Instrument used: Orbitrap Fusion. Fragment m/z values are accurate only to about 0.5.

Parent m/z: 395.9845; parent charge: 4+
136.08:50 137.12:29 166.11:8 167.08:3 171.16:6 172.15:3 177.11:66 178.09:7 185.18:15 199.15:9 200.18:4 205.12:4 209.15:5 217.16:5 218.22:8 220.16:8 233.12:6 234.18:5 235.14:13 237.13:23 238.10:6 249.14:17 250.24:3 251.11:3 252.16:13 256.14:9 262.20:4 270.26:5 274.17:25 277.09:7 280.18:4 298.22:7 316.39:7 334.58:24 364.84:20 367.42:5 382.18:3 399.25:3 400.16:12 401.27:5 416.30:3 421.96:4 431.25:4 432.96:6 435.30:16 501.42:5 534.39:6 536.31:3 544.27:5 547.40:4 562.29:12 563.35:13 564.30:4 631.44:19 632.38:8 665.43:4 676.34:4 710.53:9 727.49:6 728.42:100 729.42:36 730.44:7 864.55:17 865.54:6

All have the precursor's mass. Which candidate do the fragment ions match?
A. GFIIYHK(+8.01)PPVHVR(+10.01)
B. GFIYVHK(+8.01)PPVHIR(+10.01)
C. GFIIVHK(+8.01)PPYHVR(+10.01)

(B)

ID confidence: firm, 99%
Ion assignments: imm Y at 136.08 | a_2 at 177.11 | y_1 at 185.18 | b_2 at 205.12 | y_3++ at 218.22 | y_2-H2O at 280.18 | y_2 at 298.22 | y_8+++ at 334.58 | y_6++ at 364.84 | y_7++ at 432.96 | y_3 at 435.30 | y_8++ at 501.42 | y_4 at 534.39 | b_5-H2O at 562.29 | y_5 at 631.44 | y_6 at 728.42 | y_6 isotope at 729.42 | y_7 at 864.55 | y_7 isotope at 865.54